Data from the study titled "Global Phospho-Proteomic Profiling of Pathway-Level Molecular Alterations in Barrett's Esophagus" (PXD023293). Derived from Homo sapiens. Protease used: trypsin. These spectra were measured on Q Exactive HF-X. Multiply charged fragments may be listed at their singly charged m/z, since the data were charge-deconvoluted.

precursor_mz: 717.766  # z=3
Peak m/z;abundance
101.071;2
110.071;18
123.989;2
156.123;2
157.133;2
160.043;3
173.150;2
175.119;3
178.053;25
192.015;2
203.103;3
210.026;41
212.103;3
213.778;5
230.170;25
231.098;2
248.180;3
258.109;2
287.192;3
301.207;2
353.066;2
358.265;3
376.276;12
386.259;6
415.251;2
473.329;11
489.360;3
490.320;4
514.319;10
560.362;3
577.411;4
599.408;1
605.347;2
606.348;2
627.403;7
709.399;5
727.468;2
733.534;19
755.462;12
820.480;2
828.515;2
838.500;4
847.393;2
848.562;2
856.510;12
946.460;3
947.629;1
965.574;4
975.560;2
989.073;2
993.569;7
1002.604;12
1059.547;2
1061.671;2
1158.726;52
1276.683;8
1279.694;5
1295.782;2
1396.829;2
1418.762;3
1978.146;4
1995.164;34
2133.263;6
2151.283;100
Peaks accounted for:
y1 +K[TMT6plex] 376.276
y2 +K[TMT6plex] 733.534
y3 +D 848.562
y4 +V 947.629
y5 +N 1061.671
y6 +P 1158.726
y7 +H 1295.782
y8 +T 1396.829
b1 +[TMT6plex]-G 287.192
b2 +V 386.259
b3 +Q 514.319
b4 +L 627.403
b5 +Q 755.462
b6 +T 856.510
b7 +H 993.569
b11 1418.762
b6-18 838.500
b7-18 975.560
a2 358.265
a4 599.408
a5 727.468
a6 828.515
a7 965.574
precursor 2151.283
Q immonium 101.071
H immonium 110.071
tag ion 230.170
Proposed peptides:
  [TMT6plex]-GVQLQTHPNVDK[TMT6plex]K[TMT6plex] (0.99)
Modifications: a TMT 6/10/11-plex tag on the N-terminus, a TMT 6/10/11-plex tag on K12 and a TMT 6/10/11-plex tag on K13; Chemical formula: C87[13C]12H166N23[15N]3O26; Theoretical neutral mass: 2150.2780 Da; Share of listed intensity explained: 59%; Cleavages seen: 12 of 12; Protein: Coatomer subunit delta (ARCN1, P48444); Taxon: Homo sapiens; Measured neutral mass: 2150.276 Da; Residues the ladder does not order: none